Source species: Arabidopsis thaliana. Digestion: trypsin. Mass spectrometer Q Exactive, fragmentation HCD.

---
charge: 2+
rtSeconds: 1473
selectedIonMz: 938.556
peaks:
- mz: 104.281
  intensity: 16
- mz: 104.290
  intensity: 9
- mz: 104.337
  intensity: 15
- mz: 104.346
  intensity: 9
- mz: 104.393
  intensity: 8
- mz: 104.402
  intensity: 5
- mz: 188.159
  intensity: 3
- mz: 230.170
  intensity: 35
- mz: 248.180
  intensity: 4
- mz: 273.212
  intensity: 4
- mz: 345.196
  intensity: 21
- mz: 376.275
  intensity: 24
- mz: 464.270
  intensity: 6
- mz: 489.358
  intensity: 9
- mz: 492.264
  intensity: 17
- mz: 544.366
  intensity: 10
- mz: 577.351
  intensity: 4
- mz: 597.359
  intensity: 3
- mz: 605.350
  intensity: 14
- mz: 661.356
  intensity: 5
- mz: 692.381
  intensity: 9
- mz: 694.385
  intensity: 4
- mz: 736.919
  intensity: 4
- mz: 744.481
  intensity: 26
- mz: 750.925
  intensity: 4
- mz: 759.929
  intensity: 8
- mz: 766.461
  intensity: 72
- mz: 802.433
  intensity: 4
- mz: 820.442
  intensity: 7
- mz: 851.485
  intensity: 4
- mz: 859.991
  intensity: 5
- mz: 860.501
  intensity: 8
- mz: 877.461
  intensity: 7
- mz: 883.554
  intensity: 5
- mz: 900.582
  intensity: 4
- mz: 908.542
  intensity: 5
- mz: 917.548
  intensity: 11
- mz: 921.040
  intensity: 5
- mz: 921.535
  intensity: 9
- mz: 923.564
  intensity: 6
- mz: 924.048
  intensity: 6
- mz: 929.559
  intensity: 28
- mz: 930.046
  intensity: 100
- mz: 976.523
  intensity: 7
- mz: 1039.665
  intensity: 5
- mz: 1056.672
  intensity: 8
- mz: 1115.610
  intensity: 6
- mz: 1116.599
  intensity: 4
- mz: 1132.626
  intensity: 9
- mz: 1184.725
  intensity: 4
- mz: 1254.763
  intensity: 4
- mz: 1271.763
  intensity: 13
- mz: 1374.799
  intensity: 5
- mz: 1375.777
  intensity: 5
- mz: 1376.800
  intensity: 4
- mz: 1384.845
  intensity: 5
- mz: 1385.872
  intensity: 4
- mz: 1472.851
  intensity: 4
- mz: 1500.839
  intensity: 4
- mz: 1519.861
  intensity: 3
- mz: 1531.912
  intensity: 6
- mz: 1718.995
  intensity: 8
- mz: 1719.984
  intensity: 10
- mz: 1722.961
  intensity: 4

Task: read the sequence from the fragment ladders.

Since the precursor at m/z 938.556 has charge 2+, its neutral mass is 1875.097 Da.

Reading from the C-terminal end, the y series starts at water plus a proton (19.018):
y1 376.275: +357.257 = K(+229.16)
y2 489.358: +113.083 = L/I
y? 744.481: +255.123 = a stretch of undetermined residues
y? 900.582: +156.101 = R
y? 1056.672: +156.090 = a gap that fits R, or G + V (order open)
y? 1184.725: +128.053 = Q
y? 1271.763: +87.038 = S
y? 1384.845: +113.082 = L/I
y? 1531.912: +147.067 = F
Whole peptide (MH+) minus the last y ion: 344.19 = D with the terminal +229.16

Take a proton (1.007) as the start and read the b series from the N-terminus:
b1 345.196: +344.189 = D with the terminal +229.16
b2 492.264: +147.068 = F
b3 605.350: +113.086 = L/I
b4 692.381: +87.031 = S
b5 820.442: +128.061 = Q
b6 877.461: +57.019 = G
b7 976.523: +99.062 = V
b8 1132.626: +156.103 = R
b? 1500.839: +368.213 = a stretch of undetermined residues
The whole peptide (MH+ - H2O) lies 357.26 above the last b ion, matching K(+229.16)

Result: (+229.16)-DFLSQGVR(255.123 Da)LK(+229.16), incomplete where a mass is shown. Each L may be isoleucine.

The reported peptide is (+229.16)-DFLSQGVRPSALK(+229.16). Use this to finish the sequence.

PSA weighs 255.122, for the gap of 255.123.
Total: 1875.098 Da calculated, 1875.097 Da from the precursor.

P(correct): 99%
Peaks accounted for: 376.275: y_1; 489.358: y_2; 744.481: y_5; 900.582: y_6; 1056.672: y_8; 1184.725: y_9; 1271.763: y_10; 1384.845: y_11; 1531.912: y_12; 766.461: y_12^2; 345.196: b_1; 492.264: b_2; 605.350: b_3; 692.381: b_4; 820.442: b_5; 877.461: b_6; 976.523: b_7; 1132.626: b_8; 694.385: b_11^2; 1500.839: b_12; 750.925: b_12^2; 883.554: y_6-17; 802.433: b_5-18; 1115.610: b_8-17; 464.270: a_2; 577.351: a_3; 929.559: parent-18^2; 930.046: parent-17^2; 230.170: cleaved tag